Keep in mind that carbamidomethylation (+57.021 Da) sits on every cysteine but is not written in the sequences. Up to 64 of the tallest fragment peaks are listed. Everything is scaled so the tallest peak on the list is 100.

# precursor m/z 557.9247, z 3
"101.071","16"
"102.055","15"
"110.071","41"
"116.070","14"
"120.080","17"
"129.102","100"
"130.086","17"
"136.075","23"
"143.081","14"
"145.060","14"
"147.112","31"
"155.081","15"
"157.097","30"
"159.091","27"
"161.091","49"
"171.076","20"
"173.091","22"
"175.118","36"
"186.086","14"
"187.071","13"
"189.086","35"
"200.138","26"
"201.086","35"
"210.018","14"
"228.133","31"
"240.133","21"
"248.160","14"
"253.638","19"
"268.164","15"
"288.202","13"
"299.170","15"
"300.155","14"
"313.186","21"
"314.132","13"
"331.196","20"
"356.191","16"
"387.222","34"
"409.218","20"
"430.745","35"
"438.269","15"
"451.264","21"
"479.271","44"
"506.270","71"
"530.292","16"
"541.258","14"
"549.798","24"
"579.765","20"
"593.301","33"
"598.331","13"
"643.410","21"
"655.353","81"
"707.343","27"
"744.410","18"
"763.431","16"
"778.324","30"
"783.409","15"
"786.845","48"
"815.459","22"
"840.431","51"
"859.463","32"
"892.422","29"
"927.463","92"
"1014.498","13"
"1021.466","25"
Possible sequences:
- VGGWNHENANSPFSR - 99%
Modified residues: none
Elemental formula: C72H102N24O23
Mass error: -1.6 ppm
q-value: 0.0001
Protein: Chitinase-3-like protein 1 (LOC116288313, A0A6P8H3L0)
Observed mass: 1670.752 Da
Fragment matches: y1 175.118, y3 409.218, y4 506.270, y4²⁺ 253.638, y5 593.301, y6 707.343, y8 892.422, y9 1021.466, y10²⁺ 579.765, y14²⁺ 786.845, b2 157.097, a2 129.102, immonium E 102.055, immonium H 110.071, immonium F 120.080, immonium W 159.091

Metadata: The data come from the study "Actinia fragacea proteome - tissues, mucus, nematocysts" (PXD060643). The analysed material came from Actinia fragacea. Experimental condition: extract: SDT buffer protein extract, trypsin digest. Protease for the digest: trypsin. Instrument: Q Exactive HF, HCD.